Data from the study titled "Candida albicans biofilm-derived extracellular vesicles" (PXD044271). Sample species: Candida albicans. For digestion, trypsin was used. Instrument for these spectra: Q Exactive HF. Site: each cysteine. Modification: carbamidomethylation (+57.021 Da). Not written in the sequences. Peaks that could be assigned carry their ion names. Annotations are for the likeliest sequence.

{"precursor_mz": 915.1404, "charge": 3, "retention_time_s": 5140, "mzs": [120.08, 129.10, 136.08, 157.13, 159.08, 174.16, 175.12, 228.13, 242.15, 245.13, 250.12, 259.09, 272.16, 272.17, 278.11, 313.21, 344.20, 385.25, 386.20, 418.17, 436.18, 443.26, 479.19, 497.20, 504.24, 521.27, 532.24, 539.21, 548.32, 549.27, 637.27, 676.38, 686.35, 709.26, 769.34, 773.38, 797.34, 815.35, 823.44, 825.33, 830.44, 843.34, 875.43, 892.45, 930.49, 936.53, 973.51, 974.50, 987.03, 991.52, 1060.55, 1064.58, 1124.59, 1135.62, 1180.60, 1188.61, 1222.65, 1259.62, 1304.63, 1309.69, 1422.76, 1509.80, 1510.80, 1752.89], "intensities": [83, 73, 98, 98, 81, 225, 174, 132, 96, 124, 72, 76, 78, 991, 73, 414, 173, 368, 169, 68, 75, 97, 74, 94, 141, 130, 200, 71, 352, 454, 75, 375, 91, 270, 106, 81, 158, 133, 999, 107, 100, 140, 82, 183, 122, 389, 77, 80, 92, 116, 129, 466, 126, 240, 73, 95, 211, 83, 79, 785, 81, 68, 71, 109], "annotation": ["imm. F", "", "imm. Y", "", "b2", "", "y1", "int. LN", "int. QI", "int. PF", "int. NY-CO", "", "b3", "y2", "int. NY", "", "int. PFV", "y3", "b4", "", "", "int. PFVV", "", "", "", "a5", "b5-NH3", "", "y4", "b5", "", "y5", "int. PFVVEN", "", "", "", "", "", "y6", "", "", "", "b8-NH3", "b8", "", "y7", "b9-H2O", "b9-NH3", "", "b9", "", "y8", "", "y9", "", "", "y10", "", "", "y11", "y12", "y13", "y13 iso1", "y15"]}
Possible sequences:
  SALNYPFVVENSISSAQIFQYLPR | secure
Elemental formula: C127H191N31O37; Precursor error: -0.9 ppm; Explained intensity: 71%; Source protein: Msb2p (MSB2, A0A1D8PGF8); Species: Candida albicans; Measured neutral mass: 2742.399 Da; Residues whose order the peaks leave open: S1-A2, P6-V8, E10-N11